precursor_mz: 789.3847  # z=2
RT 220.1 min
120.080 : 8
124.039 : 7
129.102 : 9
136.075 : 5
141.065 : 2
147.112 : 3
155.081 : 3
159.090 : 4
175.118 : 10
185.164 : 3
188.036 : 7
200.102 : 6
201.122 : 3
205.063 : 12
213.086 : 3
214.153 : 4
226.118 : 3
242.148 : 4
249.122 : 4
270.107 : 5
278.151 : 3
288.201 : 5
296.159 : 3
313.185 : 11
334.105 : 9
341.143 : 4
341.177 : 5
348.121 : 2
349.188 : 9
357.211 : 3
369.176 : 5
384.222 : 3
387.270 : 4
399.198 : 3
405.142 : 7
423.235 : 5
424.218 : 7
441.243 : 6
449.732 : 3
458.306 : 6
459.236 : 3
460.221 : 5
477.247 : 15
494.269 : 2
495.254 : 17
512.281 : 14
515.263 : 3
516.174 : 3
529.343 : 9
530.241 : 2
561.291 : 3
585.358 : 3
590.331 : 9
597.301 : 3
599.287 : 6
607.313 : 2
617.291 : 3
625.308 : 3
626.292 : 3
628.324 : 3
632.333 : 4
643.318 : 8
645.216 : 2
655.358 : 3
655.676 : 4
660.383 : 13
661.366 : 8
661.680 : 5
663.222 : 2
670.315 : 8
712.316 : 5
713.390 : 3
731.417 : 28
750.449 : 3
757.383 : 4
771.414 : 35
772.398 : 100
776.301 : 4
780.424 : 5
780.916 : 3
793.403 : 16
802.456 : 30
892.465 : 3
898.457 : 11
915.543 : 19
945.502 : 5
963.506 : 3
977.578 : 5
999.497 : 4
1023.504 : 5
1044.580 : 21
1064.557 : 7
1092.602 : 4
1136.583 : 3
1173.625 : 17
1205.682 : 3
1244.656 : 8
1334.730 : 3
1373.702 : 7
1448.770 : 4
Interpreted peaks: 141.07: b2-CH4SO; 175.12: y1; 205.06: b2; 242.15: int. AAV; 270.11: b3-CH4SO; 288.20: y2; 334.11: b3; 341.14: b4-CH4SO; 348.12: int. M[+15.9949]EA; 387.27: y3; 405.14: b4; 458.31: y4; 516.17: b5-H2O; 529.34: y5; 645.22: b6-H2O; 660.38: y6; 663.22: b6; 712.32: b7-CH4SO; 731.42: y7; 757.38: precursor-CH4SO++; 776.30: b7; 802.46: y8; 915.54: y9; 1044.58: y10; 1173.63: y11; 1244.66: y12; 1373.70: y13
Sequence: GM[+15.9949]EAEELAAMAAVLR (confidence 99%)
Mods: oxidation on M2 | Calculated mass: 1576.7589 Da | Precursor mass error: -2.6 ppm | Intensity explained: 33% | Backbone bonds with an ion: 13 of 14 | Residues whose order the peaks leave open: G1-M2
Probably mixed in: KNELDQVVYSLLR/2 at m/z 788.94, with 750.45: y6; 977.58: y8; 1092.60: y9; 1205.68: y10; 1334.73: y11; 1448.77: y12

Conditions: Proteolytic enzyme: trypsin. How were the spectra acquired? On Q Exactive, using HCD.